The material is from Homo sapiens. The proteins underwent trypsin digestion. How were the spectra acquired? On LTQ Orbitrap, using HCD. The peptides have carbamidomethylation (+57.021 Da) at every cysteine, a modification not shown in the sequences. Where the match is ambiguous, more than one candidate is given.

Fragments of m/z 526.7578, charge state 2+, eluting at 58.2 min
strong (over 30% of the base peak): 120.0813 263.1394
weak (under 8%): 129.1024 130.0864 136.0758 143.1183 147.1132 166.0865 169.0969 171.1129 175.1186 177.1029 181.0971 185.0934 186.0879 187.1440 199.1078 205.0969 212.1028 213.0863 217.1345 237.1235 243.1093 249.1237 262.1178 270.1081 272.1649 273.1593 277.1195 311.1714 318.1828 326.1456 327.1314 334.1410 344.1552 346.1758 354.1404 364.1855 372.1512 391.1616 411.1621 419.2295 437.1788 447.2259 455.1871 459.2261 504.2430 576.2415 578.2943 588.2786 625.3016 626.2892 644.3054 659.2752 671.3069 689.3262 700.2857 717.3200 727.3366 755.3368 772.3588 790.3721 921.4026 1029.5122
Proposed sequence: LGFEGGQTPF (confidence 99%)
Elemental formula: C49H69N11O15 | Error: +3.4 ppm | Share of listed intensity explained: 78% | Bonds covered: 7 of 9 | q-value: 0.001 | From protein: Large ribosomal subunit protein uL15m (MRPL15, Q9P015) | Residues: 65-74 | Protein's organism: Homo sapiens | Order taken from the database: L1-G2, G6-Q7
Annotation:
immonium F	120.08
a2	143.12
y1	166.09
b2	171.11
int. GF-CO	177.10
int. TP-H2O	181.10
int. GQ	186.09
int. TP	199.11
int. GF	205.10
int. GGQ	243.11
int. FE-CO	249.12
y2	263.14
int. FE	277.12
b3	318.18
int. GFE	334.14
int. GGQT	344.16
y3-H2O	346.18
y3	364.19
int. EGGQ	372.15
int. GFEG	391.16
a4	419.23
b4	447.23
b5	504.24
y6-H2O	588.28
b7-H2O	671.31
b7	689.33
y7-H2O	717.32
b8-H2O	772.36
b8	790.37
y9-H2O	921.40